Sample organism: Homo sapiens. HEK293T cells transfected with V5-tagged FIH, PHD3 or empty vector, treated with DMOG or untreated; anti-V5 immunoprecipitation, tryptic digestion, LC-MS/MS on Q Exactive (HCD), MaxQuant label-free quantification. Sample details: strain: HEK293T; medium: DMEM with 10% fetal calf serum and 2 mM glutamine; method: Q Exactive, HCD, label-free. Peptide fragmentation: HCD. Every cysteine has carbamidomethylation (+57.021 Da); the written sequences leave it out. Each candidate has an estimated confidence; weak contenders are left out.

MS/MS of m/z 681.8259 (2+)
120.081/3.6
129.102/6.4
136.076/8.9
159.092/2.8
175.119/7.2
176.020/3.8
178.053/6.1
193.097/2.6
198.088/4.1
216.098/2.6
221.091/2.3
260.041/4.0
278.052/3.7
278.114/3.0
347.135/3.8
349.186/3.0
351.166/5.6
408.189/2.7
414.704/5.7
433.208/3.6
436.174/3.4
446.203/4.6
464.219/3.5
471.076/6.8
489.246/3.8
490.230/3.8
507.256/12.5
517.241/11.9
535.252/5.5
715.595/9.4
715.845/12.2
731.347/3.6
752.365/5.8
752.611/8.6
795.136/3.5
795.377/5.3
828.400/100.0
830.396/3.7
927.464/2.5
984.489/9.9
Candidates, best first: {"ASGYGVPGPTWDR": "very high"}
Modified residues: none
Chemical formula: C61H87N17O19
Calculated monoisotopic mass: 1361.6364 Da
Bonds covered: 6 of 12
From protein: ATP-dependent RNA helicase A (DHX9, Q08211)
Protein positions: 129-141
Order not shown by the fragments: A1-G3, G8-D12
Marked peaks:
* 175.119 = y1
* 731.347 = y6
* 828.400 = y7
* 414.704 = y7^2
* 927.464 = y8
* 984.489 = y9
* 216.098 = b3
* 535.252 = b6
* 198.088 = b3-18
* 517.241 = b6-18
* 507.256 = a6
* 193.097 = int. GY-28
* 221.091 = int. GY
* 278.114 = int. GYG
* 136.076 = imm Y
* 159.092 = imm W